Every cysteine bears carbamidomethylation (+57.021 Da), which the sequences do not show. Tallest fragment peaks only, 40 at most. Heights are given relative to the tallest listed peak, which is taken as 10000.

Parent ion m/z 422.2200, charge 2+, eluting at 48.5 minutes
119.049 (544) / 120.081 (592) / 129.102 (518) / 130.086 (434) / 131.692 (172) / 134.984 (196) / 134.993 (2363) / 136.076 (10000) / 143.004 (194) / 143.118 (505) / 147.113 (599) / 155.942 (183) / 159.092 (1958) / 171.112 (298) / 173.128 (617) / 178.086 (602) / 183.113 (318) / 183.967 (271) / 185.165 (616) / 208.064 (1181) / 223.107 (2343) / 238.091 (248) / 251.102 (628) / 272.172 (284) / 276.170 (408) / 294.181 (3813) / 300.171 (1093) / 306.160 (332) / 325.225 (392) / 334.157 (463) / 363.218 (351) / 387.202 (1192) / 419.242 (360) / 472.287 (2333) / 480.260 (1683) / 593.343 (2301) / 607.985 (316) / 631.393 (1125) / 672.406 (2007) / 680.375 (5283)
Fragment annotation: {"120.081": "imm F", "129.102": "y1-H2O", "130.086": "y1-NH3", "136.076": "imm Y", "147.113": "y1", "159.092": "imm W", "223.107": "a2", "251.102": "b2", "276.170": "y2-H2O", "294.181": "y2", "300.171": "internal LW", "306.160": "internal WF-CO", "334.157": "internal WF", "387.202": "internal SLW", "480.260": "y3", "593.343": "y4", "680.375": "y5"}
Candidate peptides:
- YSLWFK: good, 90%
Mods: none
Share of listed intensity explained: 68%

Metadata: Organism(s): Homo sapiens. The fragmentation method was HCD.